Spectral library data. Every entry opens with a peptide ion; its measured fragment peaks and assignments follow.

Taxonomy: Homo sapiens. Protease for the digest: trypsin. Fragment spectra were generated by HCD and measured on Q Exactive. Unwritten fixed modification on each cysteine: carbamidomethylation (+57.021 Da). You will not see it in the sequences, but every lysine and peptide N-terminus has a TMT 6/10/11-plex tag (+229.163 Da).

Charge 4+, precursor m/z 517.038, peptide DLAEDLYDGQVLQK
101.072/16 = immonium Q
102.056/16 = immonium E
110.072/7
120.081/30
136.076/64 = immonium Y
140.840/3
172.072/6
173.056/6 = internal DG
183.113/5
186.087/7 = internal GQ
190.082/5
190.906/3
201.123/6
208.754/3
227.067/5
230.170/24 = whole tag
244.158/5 = y2-NH3²⁺
271.132/4
276.930/3
279.099/7 = internal YD
283.106/3
301.115/16 = internal DGQ
345.198/22 = b1
353.145/4
376.277/60 = y1
383.196/4
458.282/39 = b2
460.224/4
486.330/4
487.312/24 = y2-NH3
504.335/62 = y2
529.321/36 = b3
604.302/7
617.418/37 = y3
652.422/4
658.359/18 = b4
716.484/7 = y4
726.473/5
772.378/6
773.390/100 = b5
886.469/21 = b6
1017.193/4
1024.705/4
1049.520/4
Confidence: confident, 99%

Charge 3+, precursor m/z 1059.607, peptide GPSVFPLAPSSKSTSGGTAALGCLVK
117.628/6
117.635/7
117.738/8
117.747/10
117.766/8
117.774/9
117.803/6
117.811/6
117.847/7
117.856/7
230.171/99 = whole tag
272.175/7
287.193/21 = b1
376.276/72 = y1
471.278/28 = b3
475.349/20 = y2
527.380/14
542.351/39 = a4
552.334/6 = b4-H2O
570.346/77 = b4
588.432/12 = y3
674.449/34
689.419/27 = a5
717.414/100 = b5
787.535/26
805.476/35 = y5
806.491/8
814.484/20
857.499/8 = b13²⁺
899.548/7
918.567/18 = y6
927.551/33 = b7
970.582/6
989.599/15 = y7
998.061/5 = y16²⁺
998.590/56 = b8
1008.570/6 = b17²⁺
1041.666/7
1042.669/7
1043.633/13 = y8-NH3
1044.916/5
1045.272/14
1053.594/7 = precursor-H2O³⁺
1053.927/25 = precursor-NH3³⁺
1054.276/11
1061.645/7
1081.608/13 = y18-NH3²⁺
1090.113/52 = y18²⁺
1094.608/14 = b19²⁺
1125.625/19 = y19²⁺
1126.142/16
1130.126/14 = b20²⁺
1230.702/44 = y21²⁺
1275.720/8 = y11
1295.203/6 = b23²⁺
1295.714/14 = y22-NH3²⁺
1304.236/16 = y22²⁺
1352.236/7
1401.758/6
1463.821/6 = y13
1474.322/7
1510.367/12
1510.838/44
1550.832/8 = y14
Confidence: confident, 99%

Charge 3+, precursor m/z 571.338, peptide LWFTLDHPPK
110.072/94 = immonium H
111.732/2
120.081/4 = immonium F
136.076/2
159.092/4 = immonium W
173.150/2
175.157/2
187.144/1
188.160/2
207.089/2
225.099/5 = internal DH-CO
229.168/1
230.171/32 = whole tag
235.119/5 = internal HP
236.067/2
237.168/13 = y2²⁺
248.181/4
253.093/4 = internal DH
285.695/24 = y3²⁺
306.160/2
315.260/10 = a1
316.201/3
318.212/2
324.708/2
330.167/2 = internal TLD
343.255/27 = b1
345.222/2
366.179/2 = internal LDH
375.274/2
376.276/51 = y1
380.224/2
410.611/1
413.255/3
415.263/2
472.326/4
473.329/100 = y2
483.315/1
490.324/1
501.339/5 = a2
504.263/2
529.334/23 = b2
548.814/2
552.374/2 = y3-H2O
569.379/1
648.408/5 = a3
676.402/21 = b3
702.360/2
707.442/2 = y4
733.426/5
749.456/3 = a4
759.441/8 = b4-H2O
777.451/20 = b4
862.539/2 = a5
872.527/2 = b5-H2O
890.536/6 = b5
907.558/2
933.572/2
961.529/1
987.540/1
1004.559/2
1005.562/48 = b6
1114.627/2 = a7
1124.604/1 = b7-H2O
1142.625/2 = b7
Confidence: confident, 99%